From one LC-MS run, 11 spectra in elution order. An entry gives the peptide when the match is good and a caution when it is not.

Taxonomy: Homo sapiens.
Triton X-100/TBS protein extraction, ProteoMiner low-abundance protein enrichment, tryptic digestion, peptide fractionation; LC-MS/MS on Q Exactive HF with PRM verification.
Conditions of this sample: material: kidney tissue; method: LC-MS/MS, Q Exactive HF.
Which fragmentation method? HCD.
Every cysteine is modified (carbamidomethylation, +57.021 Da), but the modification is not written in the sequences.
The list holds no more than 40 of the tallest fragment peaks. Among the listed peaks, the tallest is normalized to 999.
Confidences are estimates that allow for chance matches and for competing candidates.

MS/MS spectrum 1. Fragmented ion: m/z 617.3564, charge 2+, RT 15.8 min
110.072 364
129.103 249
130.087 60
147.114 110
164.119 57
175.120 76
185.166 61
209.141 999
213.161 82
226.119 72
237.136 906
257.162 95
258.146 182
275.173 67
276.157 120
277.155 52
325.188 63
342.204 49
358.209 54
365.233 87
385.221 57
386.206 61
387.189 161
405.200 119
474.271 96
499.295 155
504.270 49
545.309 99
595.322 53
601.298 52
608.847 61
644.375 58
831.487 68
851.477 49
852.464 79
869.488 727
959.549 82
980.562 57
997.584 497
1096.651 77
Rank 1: HVKPQVAAQQK, probability 0.99
Mass error: -0.6 ppm
Order taken from the database: P4-Q5
Annotated peaks: a2 = 209.141, b2 = 237.136, y8 = 869.488, y9 = 997.584, H immonium = 110.072, y1-H2O = 129.103, y2-NH3 = 258.146, y9²⁺ = 499.295, y1 = 147.114, y5 = 545.309, y4 = 474.271, y2-H2O = 257.162, b3 = 365.233, b9 = 959.549, y8-NH3 = 852.464, y10 = 1096.651, int PQ = 226.119, b8 = 831.487, y2 = 275.173, int PQV = 325.188, precursor-NH3²⁺ = 608.847, y3-NH3 = 386.206, y1-NH3 = 130.087, y6 = 644.375, y3-H2O = 385.221, y9-NH3 = 980.562, int PQVAAQ = 595.322

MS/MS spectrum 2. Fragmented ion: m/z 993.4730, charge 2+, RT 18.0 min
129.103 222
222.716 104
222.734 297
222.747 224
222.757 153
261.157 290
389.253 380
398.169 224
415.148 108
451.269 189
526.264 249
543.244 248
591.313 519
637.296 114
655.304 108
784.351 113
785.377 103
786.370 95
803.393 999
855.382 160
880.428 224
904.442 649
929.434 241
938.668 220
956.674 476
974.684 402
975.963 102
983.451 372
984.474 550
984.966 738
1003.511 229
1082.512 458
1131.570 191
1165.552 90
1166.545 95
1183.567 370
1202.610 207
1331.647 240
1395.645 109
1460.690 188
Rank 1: PEGNKEEAQVTPDSDKNK, probability 0.99
Mass error: -1.2 ppm
Order taken from the database: P1-E2, G3-N4, P12-D13, S14-D15, N17-K18
Annotated peaks: y7 = 803.393, precursor-NH3²⁺ = 984.966, y8 = 904.442, precursor-H2O²⁺ = 984.474, y5 = 591.313, b10 = 1082.512, y3 = 389.253, b9 = 983.451, b11 = 1183.567, y2 = 261.157, b5 = 526.264, int PDSDK = 543.244, y12 = 1331.647, y9 = 1003.511, y16²⁺ = 880.428, b4 = 398.169, y1-H2O = 129.103, y11 = 1202.610, y10 = 1131.570, y13 = 1460.690, b8 = 855.382, b6-H2O = 637.296, b7 = 784.351, b13 = 1395.645, int PDSD = 415.148, b6 = 655.304, y7-H2O = 785.377, y7-NH3 = 786.370, b11-NH3 = 1166.545, b11-H2O = 1165.552

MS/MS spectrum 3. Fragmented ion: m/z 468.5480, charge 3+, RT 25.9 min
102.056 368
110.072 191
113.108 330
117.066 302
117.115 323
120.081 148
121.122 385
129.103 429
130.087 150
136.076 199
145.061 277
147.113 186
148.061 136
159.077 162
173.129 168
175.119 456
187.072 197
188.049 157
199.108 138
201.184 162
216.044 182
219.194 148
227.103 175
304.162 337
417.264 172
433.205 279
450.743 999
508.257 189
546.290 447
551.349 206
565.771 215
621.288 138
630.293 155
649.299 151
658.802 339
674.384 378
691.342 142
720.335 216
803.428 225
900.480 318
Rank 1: SGEDDPEKIEER, probability 0.99
Mass error: +0.7 ppm
Order taken from the database: none
Annotated peaks: y7²⁺ = 450.743, y1 = 175.119, y4 = 546.290, y5 = 674.384, E immonium = 102.056, y11²⁺ = 658.802, y2 = 304.162, y7 = 900.480, a2 = 117.066, y3 = 433.205, b2 = 145.061, y6 = 803.428, y9²⁺ = 565.771, int GE = 187.072, y8²⁺ = 508.257, int PE = 227.103, int GE-CO = 159.077, y10²⁺ = 630.293, int PE-CO = 199.108, y10-H2O²⁺ = 621.288

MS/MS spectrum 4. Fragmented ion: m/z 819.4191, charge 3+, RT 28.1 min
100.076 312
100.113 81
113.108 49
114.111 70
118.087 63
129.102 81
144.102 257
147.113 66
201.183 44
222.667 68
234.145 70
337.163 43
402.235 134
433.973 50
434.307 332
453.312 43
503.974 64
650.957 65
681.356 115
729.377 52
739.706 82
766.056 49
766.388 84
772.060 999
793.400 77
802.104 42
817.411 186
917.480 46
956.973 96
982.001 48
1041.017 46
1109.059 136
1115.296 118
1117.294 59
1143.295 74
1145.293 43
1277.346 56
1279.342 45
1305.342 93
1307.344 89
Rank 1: AAPPSAEAKPPEAARPADEPTPASK, probability 0.90
Mass error: +0.5 ppm
Order taken from the database: P4-K9, P10-D18, E19-T21, P22-A23
Annotated peaks: y23³⁺ = 772.060, y16²⁺ = 817.411, y22²⁺ = 1109.059, y4 = 402.235, y22³⁺ = 739.706, y1-H2O = 129.102, y2 = 234.145, y1 = 147.113, y7 = 729.377

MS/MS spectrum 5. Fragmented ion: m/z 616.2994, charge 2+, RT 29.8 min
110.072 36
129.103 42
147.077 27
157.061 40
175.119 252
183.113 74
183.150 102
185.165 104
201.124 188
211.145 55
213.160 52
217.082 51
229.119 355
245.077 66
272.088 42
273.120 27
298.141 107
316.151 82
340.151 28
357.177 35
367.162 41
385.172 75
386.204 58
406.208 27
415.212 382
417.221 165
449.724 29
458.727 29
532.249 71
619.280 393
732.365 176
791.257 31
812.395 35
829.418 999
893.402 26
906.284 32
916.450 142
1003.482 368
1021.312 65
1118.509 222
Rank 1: IDSSPLSDNQR, probability 0.99
Mass error: +0.2 ppm
Order taken from the database: N9-Q10
Annotated peaks: y7 = 829.418, y5 = 619.280, y7²⁺ = 415.212, y9 = 1003.482, b2 = 229.119, y1 = 175.119, y10 = 1118.509, a2 = 201.124, y6 = 732.365, y3 = 417.221, y8 = 916.450, b3-H2O = 298.141, int PL-CO = 183.150, b3 = 316.151, b4-H2O = 385.172, y4 = 532.249, int PL = 211.145, y7-NH3 = 812.395, y8²⁺ = 458.727, y8-H2O²⁺ = 449.724, y7-H2O²⁺ = 406.208

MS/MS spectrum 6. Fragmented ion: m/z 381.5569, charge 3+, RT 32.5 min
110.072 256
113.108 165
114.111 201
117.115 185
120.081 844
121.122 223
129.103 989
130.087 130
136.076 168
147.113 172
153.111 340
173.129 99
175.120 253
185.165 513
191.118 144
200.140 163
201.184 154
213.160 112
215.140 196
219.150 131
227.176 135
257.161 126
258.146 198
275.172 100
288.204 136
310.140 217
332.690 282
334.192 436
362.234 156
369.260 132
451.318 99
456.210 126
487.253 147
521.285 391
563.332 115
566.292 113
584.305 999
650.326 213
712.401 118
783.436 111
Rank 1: IVFAKPPDQK, probability 0.99
Mass error: -0.6 ppm
Order taken from the database: I1-V2, P7-D8
Annotated peaks: y5 = 584.305, y1-H2O = 129.103, F immonium = 120.081, a2 = 185.165, int PPD = 310.140, y2-NH3 = 258.146, y1 = 147.113, y4 = 487.253, y1-NH3 = 130.087, y2-H2O = 257.161, y6 = 712.401, y5-H2O = 566.292, b2 = 213.160, y7 = 783.436, y2 = 275.172

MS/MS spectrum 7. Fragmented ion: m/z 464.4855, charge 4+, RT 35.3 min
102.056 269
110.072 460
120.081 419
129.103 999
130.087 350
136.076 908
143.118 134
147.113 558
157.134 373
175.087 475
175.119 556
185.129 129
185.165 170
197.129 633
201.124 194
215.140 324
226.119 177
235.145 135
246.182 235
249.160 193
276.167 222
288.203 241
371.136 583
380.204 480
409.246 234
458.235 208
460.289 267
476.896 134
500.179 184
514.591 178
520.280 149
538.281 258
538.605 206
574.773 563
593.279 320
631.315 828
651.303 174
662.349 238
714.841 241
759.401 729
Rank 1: Q[Deamidated]LALDKSDSHPSDALTR, probability 0.98
Mass error: +0.5 ppm
Order taken from the database: Q1-A3, D5-K6, S7-H10, S12-D13, A14-L15
Annotated peaks: y7 = 759.401, y1 = 175.119, y7²⁺ = 380.204, H immonium = 110.072, a2 = 215.140, y11²⁺ = 593.279, a1 = 102.056, y4 = 460.289, y13²⁺ = 714.841, y6 = 662.349, b4-H2O = 409.246, y2 = 276.167, y14³⁺ = 514.591, y13³⁺ = 476.896

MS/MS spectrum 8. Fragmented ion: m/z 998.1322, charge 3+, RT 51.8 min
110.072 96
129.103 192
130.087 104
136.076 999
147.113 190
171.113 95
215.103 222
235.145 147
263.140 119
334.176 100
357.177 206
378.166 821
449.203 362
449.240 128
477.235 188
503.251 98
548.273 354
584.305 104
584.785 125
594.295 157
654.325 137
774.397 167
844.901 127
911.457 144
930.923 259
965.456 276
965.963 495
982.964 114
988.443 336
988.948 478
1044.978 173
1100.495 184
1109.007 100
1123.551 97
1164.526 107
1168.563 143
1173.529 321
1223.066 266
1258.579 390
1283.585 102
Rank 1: VDYVAVEQLDGDNKYDAGEHGLQEAEK, probability 0.99
Mass error: +0.5 ppm
Order taken from the database: V1-D2, G11-D12, N13-Y15, A17-E19, G21-E26
Annotated peaks: Y immonium = 136.076, b3 = 378.166, y18²⁺ 13C = 988.948, y23²⁺ = 1258.579, int DYVA = 449.203, b5 = 548.273, y18²⁺ = 988.443, y21²⁺ = 1173.529, y22²⁺ = 1223.066, y17²⁺ = 930.923, b2 = 215.103, int VEQ = 357.177, y1-H2O = 129.103, y1 = 147.113, b4 = 477.235, y20-NH3²⁺ = 1100.495, y19²⁺ = 1044.978, y7 = 774.397, int YV-CO = 235.145, y8 = 911.457, y11 = 1168.563, a4 = 449.240, y15²⁺ = 844.901, y11²⁺ = 584.785, int YV = 263.140, y21-H2O²⁺ = 1164.526, y1-NH3 = 130.087, y12 = 1283.585, int YVA = 334.176, y20²⁺ = 1109.007, H immonium = 110.072, int VA = 171.113

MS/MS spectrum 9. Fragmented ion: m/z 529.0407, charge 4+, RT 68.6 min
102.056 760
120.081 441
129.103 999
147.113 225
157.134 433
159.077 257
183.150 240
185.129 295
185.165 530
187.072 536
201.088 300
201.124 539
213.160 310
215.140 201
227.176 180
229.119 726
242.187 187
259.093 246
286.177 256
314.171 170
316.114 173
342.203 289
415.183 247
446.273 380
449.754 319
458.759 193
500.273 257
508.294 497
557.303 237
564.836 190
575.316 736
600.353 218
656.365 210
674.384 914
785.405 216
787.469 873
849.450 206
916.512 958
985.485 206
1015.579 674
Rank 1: LKEEVGEEAIVELVENGKK, probability 0.99
Mass error: +1.1 ppm
Order taken from the database: L1-K2, V5-G6, N16-K18
Annotated peaks: y1-H2O = 129.103, y8 = 916.512, y6 = 674.384, y7 = 787.469, E immonium = 102.056, y5 = 575.316, int EV = 229.119, y9 = 1015.579, int EV-CO = 201.124, int GE = 187.072, int IV-CO = 185.165, y9²⁺ = 508.294, int AI-CO = 157.134, y4 = 446.273, y8-H2O²⁺ = 449.754, int IV = 213.160, int EA = 201.088, int AI = 185.129, int IVE = 342.203, b4 = 500.273, int GE-CO = 159.077, int EEVG = 415.183, int EE = 259.093, y5-H2O = 557.303, y1 = 147.113, y11²⁺ = 600.353, b7 = 785.405, b6 = 656.365, b9 = 985.485, y8²⁺ = 458.759, y10²⁺ = 564.836, b2 = 242.187, int GEE = 316.114, int EAI = 314.171

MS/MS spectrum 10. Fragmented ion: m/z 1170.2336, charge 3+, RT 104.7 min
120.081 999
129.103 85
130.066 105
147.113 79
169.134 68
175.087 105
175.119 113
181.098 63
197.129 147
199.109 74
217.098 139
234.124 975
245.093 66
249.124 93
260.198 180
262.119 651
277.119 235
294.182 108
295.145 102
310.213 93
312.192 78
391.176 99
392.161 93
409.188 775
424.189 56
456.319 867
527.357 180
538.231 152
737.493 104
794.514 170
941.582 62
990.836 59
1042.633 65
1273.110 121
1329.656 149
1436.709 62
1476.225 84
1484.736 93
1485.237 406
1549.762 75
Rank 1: FFEPTLLCN[Deamidated]VTQDMLCTHEETFGPLAPVIK, probability 0.50 / FFEPTLLCNVTQ[Deamidated]DMLCTHEETFGPLAPVIK, probability 0.35
Annotated peaks (best match): F immonium = 120.081, y4 = 456.319, y2 = 260.198, y5 = 527.357, y8 = 794.514, int PTL-H2O = 294.182, y7 = 737.493, b2 = 295.145, int PVI = 310.213, y1-H2O = 129.103, y1 = 147.113, int PTL = 312.192, y10 = 1042.633, y9 = 941.582, b3 = 424.189

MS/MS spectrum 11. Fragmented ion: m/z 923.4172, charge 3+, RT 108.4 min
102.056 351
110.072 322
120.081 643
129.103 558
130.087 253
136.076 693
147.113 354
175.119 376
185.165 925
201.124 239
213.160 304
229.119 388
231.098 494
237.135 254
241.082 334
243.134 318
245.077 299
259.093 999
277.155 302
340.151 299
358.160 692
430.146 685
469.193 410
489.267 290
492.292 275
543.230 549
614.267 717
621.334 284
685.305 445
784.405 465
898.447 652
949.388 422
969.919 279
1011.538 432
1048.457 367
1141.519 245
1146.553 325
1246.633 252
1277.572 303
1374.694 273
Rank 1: EEVEMLVAGHEDSNGCINYEAFVR, probability 0.90
Mass error: +2.9 ppm
Order taken from the database: M5-V7, A8-C16, A21-V23
Annotated peaks: b2 = 259.093, int LV-CO = 185.165, Y immonium = 136.076, b3 = 358.160, y7 = 898.447, F immonium = 120.081, a2 = 231.098, y6 = 784.405, y8 = 1011.538, b4-H2O = 469.193, int EV = 229.119, y1 = 175.119, a1 = 102.056, b2-H2O = 241.082, H immonium = 110.072, int LV = 213.160, int ED = 245.077, b3-H2O = 340.151, y5 = 621.334, y17²⁺ = 969.919, y4 = 492.292, y20²⁺ = 1141.519, int EV-CO = 201.124